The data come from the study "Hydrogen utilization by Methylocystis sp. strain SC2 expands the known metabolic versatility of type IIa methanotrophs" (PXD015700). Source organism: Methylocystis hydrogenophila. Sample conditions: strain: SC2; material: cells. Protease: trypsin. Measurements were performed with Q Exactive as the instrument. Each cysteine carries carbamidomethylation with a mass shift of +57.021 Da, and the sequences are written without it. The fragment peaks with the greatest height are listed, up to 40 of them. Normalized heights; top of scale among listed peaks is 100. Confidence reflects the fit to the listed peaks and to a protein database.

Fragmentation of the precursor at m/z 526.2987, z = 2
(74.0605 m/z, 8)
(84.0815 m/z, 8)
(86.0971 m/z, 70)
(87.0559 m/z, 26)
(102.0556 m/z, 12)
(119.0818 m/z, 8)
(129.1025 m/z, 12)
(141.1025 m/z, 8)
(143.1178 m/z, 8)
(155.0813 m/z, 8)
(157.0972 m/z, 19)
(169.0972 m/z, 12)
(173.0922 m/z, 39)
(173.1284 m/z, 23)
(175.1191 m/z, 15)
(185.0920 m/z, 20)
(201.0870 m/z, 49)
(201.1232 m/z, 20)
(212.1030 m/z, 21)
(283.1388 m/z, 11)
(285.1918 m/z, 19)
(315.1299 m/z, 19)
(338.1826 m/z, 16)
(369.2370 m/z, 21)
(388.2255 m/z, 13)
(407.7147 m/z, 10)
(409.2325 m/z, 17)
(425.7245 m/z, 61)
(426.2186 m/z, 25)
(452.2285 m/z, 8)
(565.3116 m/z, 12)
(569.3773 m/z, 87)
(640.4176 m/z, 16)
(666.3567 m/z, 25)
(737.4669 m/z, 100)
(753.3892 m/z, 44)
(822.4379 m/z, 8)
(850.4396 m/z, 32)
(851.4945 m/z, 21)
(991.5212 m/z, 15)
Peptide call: AENPAPIIAR
ID confidence: 99%
Runners-up: none in contention
Backbone bonds with an ion: 5 of 9
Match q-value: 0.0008
From protein: Succinyl-diaminopimelate desuccinylase (dapE, A0ABX6EF82)
Protein positions: 207-216
Observed mass: 1050.583 Da
Fragment assignments: imm. L/I 86.0971; imm. N 87.0559; imm. E 102.0556; internal-PA-CO 141.1025; internal-PA 169.0972; a2 173.0922; y1 175.1191; b2 201.0870; internal-NP 212.1030; internal-NPA 283.1388; y5(2+) 285.1918; b3 315.1299; y7(2+) 369.2370; y5 569.3773; y6 640.4176; y7 737.4669
Likely co-fragmented peptide: LSPSTINYR/2 at m/z 525.78, with b2 201.1232; y2 338.1826; y3 452.2285; y4 565.3116; y5 666.3567; y6 753.3892; y7 850.4396